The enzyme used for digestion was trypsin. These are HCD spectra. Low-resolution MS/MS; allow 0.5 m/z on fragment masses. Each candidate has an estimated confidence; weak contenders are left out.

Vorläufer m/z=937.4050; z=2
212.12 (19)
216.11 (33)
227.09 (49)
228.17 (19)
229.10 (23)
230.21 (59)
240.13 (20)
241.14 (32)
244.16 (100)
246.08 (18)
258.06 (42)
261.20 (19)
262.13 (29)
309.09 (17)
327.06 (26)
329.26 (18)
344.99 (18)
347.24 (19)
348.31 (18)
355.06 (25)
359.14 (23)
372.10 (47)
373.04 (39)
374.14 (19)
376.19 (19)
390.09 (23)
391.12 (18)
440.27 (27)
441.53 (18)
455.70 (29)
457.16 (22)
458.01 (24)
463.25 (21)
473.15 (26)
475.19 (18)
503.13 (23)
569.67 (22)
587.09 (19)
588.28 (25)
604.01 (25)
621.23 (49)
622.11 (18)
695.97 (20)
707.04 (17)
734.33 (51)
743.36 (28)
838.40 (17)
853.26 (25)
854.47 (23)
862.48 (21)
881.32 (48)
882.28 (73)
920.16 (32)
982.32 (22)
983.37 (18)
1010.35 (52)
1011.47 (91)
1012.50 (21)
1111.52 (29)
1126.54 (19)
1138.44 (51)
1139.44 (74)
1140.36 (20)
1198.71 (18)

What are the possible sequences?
{"ADYDRLFEQMNTQEN": "very high"}

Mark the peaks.
y2	262.13
y3-H2O	372.10
y3	390.09
y4-H2O	473.15
b5	621.23
b5 M+1	622.11
b6	734.33
b7	881.32
b8	1010.35
b9	1138.44

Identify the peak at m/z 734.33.
The ion b6 gives the peak at m/z 734.33; it corresponds to the first 6 residues (ADYDRL), charge 1+.

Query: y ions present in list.
y2 and y3.

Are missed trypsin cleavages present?
1, on the C-terminal side of R5.